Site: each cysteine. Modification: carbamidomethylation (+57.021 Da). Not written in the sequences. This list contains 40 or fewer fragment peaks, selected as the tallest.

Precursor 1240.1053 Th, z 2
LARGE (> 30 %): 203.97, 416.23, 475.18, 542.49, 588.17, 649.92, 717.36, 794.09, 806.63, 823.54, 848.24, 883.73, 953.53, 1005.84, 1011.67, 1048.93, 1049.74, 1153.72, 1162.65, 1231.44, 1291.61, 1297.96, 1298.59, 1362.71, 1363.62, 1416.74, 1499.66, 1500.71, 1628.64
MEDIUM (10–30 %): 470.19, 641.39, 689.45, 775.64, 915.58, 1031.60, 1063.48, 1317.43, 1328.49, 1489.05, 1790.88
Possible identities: none found
Neutral mass: 2478.196 Da

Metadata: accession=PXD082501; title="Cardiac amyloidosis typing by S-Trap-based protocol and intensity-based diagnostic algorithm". Sample source (organism): Homo sapiens. Recorded for this sample: material: endomyocardial biopsy, amyloid-rich microdissected area; clinical group: cardiac amyloidosis; extract: S-Trap tryptic digest. Proteins were proteolysed with trypsin. MS2 spectra: HCD, acquired on Orbitrap Fusion. Fragments were measured at unit resolution, so match them within 0.5 m/z.